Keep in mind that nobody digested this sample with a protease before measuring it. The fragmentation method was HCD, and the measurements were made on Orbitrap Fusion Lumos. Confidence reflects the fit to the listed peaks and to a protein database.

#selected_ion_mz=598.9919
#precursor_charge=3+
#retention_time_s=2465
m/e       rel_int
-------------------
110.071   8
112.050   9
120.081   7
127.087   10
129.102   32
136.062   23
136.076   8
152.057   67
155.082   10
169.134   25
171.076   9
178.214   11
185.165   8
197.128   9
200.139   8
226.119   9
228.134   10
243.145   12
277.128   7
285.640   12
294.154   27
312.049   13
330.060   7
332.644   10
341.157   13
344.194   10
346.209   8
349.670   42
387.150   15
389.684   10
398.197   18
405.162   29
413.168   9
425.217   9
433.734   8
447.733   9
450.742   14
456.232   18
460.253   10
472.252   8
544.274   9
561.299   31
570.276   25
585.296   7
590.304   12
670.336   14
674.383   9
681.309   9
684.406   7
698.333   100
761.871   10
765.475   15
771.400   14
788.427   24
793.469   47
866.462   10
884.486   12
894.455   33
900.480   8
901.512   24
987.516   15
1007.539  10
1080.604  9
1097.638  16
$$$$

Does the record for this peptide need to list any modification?
No, there is none to report.

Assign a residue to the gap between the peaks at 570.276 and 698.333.
Observed difference: 128.057. Matching residue: glutamine (Q). Residue mass: 128.059.

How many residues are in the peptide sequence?
Peptide length = 16 residues.

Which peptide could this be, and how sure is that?
NRGQNQPVLNITNKQA (confidence 99%)

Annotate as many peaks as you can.
698.333: b6, 349.670: b6^2, 894.455: b8, 561.299: y5, 570.276: b5, 169.134: PV-CO internal, 901.512: y8, 788.427: y7, 398.197: b7^2, 456.232: b4, 1097.638: y10, 670.336: a6, 771.400: y7-NH3, 341.157: b6-NH3^2, 243.145: NK internal, 285.640: b5^2, 884.486: y8-NH3, 389.684: b7-NH3^2, 460.253: y4, 228.134: LN internal, 866.462: a8, 1007.539: b9, 344.194: TNK internal, 674.383: y6, 197.128: PV internal, 226.119: QP internal, 447.733: b8^2, 681.309: b6-NH3, 544.274: y5-NH3, 1080.604: y10-NH3, 346.209: y3, 200.139: LN-CO internal, 472.252: TNKQ internal, 277.128: b5-NH3^2

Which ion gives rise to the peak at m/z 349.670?
m/z 349.670: b6^2, the first 6 residues (NRGQNQ), charge 2+.

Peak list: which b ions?
b4, b5, b6, b7, b8 and b9.

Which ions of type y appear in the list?
y3, y4, y5, y6, y7, y8 and y10.